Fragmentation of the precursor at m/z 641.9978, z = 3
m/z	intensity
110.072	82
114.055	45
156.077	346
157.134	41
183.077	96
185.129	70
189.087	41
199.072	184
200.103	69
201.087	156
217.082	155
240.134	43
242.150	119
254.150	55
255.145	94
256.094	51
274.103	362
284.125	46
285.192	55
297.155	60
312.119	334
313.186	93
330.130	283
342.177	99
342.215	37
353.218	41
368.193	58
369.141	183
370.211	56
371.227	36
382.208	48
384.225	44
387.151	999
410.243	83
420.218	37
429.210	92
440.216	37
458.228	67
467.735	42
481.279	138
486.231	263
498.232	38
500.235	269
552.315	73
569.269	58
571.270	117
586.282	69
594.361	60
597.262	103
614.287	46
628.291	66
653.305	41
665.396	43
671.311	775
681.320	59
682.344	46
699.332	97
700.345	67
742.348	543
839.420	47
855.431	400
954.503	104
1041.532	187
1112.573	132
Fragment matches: 110.072 (H immonium), 114.055 (b1+), 156.077 (y1+), 157.134 (internal-LA-CO), 183.077 (b2-H2O+), 185.129 (internal-LA), 189.087 (internal-SE-CO), 199.072 (internal-SE-H2O), 200.103 (internal-AGA), 201.087 (b2+), 217.082 (internal-SE), 242.150 (internal-GLA), 255.145 (y2+), 256.094 (internal-SEG-H2O), 274.103 (internal-SEG), 312.119 (b3-H2O+), 313.186 (internal-LAGA), 330.130 (b3+), 342.177 (y3+), 369.141 (b4-H2O+), 370.211 (internal-LAGQ), 371.227 (internal-LASV), 387.151 (b4+), 429.210 (y4+), 486.231 (y5+), 500.235 (b5+), 571.270 (b6+), 597.262 (y6-NH3+), 614.287 (y6+), 628.291 (b7+), 653.305 (y7-H2O+), 671.311 (y7+), 681.320 (b8-H2O+), 699.332 (b8+), 742.348 (y8+), 855.431 (y9+), 954.503 (y10+), 1041.532 (y11+), 1112.573 (y12+)
Possible identities:
#1 (ac)-ASEGLAGALASVLAGQGSSVH 99%
Elemental formula: C81H134N24O30 | Theoretical neutral mass: 1922.9698 Da | Explained intensity: 84% | Cleavages seen: 20 of 20 | From protein: 8-oxo-dGDP phosphatase NUDT18 (NUDT18, Q6ZVK8) | Organism: Homo sapiens | Order not shown by the fragments: none

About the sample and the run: Sample from Homo sapiens. Precursor fragmentation: HCD.